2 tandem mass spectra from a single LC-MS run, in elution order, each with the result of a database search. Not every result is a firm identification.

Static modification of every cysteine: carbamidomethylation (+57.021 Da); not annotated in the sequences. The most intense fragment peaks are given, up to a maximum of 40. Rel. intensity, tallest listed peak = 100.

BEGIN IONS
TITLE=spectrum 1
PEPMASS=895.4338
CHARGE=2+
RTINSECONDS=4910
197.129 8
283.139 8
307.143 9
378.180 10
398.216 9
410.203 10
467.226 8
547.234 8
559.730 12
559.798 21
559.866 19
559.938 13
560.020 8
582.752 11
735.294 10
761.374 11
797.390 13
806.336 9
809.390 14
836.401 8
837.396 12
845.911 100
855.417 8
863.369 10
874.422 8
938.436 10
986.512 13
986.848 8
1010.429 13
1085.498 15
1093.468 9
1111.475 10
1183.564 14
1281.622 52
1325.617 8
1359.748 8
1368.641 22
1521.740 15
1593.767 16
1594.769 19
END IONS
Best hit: (+42.01)-GPPQSPVFEGVYNNSR
Estimated confidence: 0.90
Close rivals: none
Theoretical neutral mass: 1788.8431 Da
Protein: Ataxin-2-like protein (ATXN2L, Q8WWM7)
Stretches of unproven order: P3-Q4, P6-V7, G10-R16
Fragment ions: PV internal (197.129) | PPQS internal (410.203) | y14(2+) (797.390) | y7 (809.390) | y15-NH3(2+) (837.396) | y15(2+) (845.911) | y8 (938.436) | y9 (1085.498) | y11 (1281.622) | y12 (1368.641) | y14 (1593.767) | y14 M+1 (1594.769)

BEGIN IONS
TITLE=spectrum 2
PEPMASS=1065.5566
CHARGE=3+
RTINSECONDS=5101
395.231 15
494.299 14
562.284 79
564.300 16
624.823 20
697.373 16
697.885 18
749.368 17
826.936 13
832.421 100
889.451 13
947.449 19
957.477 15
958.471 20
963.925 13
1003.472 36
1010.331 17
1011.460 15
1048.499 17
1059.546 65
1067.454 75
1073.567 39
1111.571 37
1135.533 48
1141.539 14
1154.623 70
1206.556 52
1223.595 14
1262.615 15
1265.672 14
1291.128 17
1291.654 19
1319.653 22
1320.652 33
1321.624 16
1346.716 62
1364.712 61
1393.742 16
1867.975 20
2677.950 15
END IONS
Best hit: N(+0.98)QQLHTVTLQTVPLTTVIASTDPSAGTGSQK
Estimated confidence: 0.50
Close rivals: NQQLHTVTLQ(+0.98)TVPLTTVIASTDPSAGTGSQK (prob. 0.15); NQ(+0.98)QLHTVTLQTVPLTTVIASTDPSAGTGSQK (prob. 0.15); NQQ(+0.98)LHTVTLQTVPLTTVIASTDPSAGTGSQK (prob. 0.10)
The doubt is over which residue is modified.
Protein: ETS-related transcription factor Elf-1 (ELF1, P32519)
Fragment ions (top candidate): b11-NH3(2+) (624.823) | y9 (832.421) | y10 (947.449) | y11 (1048.499) | parent-H2O(3+) (1059.546) | y12 (1135.533) | y13 (1206.556) | b11 (1265.672) | y14 (1319.653) | y14 M+1 (1320.652) | b12-H2O (1346.716) | b12 (1364.712)

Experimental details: The biological material was derived from Homo sapiens. enzyme=trypsin. Fragmentation method: HCD.